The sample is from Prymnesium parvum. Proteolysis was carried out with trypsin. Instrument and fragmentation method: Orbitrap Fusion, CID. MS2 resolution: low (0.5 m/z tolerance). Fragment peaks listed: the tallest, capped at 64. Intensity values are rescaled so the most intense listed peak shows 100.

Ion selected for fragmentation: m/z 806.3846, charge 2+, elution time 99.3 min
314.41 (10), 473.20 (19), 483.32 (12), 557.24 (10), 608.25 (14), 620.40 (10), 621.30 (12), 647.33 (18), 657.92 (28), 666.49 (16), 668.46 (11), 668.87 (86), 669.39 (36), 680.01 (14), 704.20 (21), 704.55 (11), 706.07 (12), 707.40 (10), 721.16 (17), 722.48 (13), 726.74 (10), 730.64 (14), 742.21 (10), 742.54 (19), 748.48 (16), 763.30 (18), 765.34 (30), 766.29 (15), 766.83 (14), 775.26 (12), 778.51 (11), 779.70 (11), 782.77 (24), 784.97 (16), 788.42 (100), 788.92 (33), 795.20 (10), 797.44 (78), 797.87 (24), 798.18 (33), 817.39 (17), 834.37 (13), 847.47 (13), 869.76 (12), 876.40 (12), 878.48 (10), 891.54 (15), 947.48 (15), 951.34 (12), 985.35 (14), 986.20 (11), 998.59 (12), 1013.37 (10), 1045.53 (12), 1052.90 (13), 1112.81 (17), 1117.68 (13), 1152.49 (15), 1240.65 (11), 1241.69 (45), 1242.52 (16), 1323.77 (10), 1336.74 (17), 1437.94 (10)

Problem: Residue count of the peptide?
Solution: 15 residues in total.

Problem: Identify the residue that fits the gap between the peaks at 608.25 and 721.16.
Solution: The gap equals 112.91 and corresponds to leucine or isoleucine (L/I), which has a residue mass of 113.08.

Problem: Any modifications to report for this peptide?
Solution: Affirmative: carbamidomethylation on C7 and carbamidomethylation on C12.

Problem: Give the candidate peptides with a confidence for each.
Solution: AGFPSSC[+57.0215]AILLC[+57.0215]GMK
Estimated confidence: confident

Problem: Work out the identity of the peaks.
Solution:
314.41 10 ?
473.20 19 ?
483.32 12 ?
557.24 10 ?
608.25 14 y5+
620.40 10 y11++
621.30 12 ?
647.33 18 ?
657.92 28 ?
666.49 16 ?
668.46 11 ?
668.87 86 y12++
669.39 36 ?
680.01 14 ?
704.20 21 ?
704.55 11 ?
706.07 12 ?
707.40 10 b7+
721.16 17 y6+
722.48 13 ?
726.74 10 ?
730.64 14 ?
742.21 10 ?
742.54 19 y13++
748.48 16 ?
763.30 18 ?
765.34 30 ?
766.29 15 ?
766.83 14 ?
775.26 12 ?
778.51 11 b8+
779.70 11 ?
782.77 24 ?
784.97 16 ?
788.42 100 ?
788.92 33 ?
795.20 10 ?
797.44 78 precursor-H2O++
797.87 24 ?
798.18 33 ?
817.39 17 y7-NH3+
834.37 13 y7+
847.47 13 ?
869.76 12 ?
876.40 12 ?
878.48 10 ?
891.54 15 b9+
947.48 15 ?
951.34 12 ?
985.35 14 ?
986.20 11 ?
998.59 12 ?
1013.37 10 ?
1045.53 12 ?
1052.90 13 ?
1112.81 17 ?
1117.68 13 b11+
1152.49 15 y10+
1240.65 11 ?
1241.69 45 ?
1242.52 16 ?
1323.77 10 ?
1336.74 17 y12+
1437.94 10 ?

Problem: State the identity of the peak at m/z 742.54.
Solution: The ion at m/z 742.54 is y13++, corresponding to the last 13 residues (FPSSCAILLCGMK), charge 2+.

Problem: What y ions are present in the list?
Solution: y5, y6, y7, y10, y11, y12 and y13.

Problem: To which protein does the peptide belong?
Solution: FAD-binding FR-type domain-containing protein (AB1Y20_022944, A0AB34JF99), residues 238 to 252.

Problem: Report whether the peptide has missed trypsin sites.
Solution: Count: 0.